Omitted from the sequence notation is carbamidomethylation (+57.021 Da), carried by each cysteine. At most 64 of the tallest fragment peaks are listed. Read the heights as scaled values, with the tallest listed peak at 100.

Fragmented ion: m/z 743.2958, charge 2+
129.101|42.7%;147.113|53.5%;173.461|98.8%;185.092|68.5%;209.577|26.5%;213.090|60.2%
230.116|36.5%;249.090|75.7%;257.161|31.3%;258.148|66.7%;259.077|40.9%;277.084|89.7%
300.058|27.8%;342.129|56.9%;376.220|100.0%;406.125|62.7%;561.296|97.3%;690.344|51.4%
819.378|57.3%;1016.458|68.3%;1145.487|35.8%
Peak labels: 129.101 (y1-H2O); 147.113 (y1); 249.090 (a2); 257.161 (y2-H2O); 258.148 (y2-NH3); 259.077 (b2-H2O); 277.084 (b2); 342.129 (b3-CH4SO); 376.220 (y3); 406.125 (b3); 561.296 (y5); 690.344 (y6); 819.378 (y7); 1016.458 (y9-CH4SO)
Candidate: M[+15.9949]EENM[+15.9949]EEGQTQK
Confidence: 99%
Mods: oxidation on M1 and oxidation on M5
Calculated monoisotopic mass: 1484.5759 Da
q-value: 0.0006
Source protein: Neuronal membrane glycoprotein M6-a (Gpm6a, P35802)
Observed mass: 1484.577 Da
Stretches of unproven order: M1-E2, N4-M5, G8-Q9, T10-Q11

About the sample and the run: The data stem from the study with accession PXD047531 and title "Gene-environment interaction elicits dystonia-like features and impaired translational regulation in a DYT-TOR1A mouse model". The sample was sourced from Mus musculus. Recorded for this sample: material: cerebral cortex; treatment: naive (no nerve injury); fraction: 5. The protease used was trypsin. Setup: Orbitrap Fusion, HCD.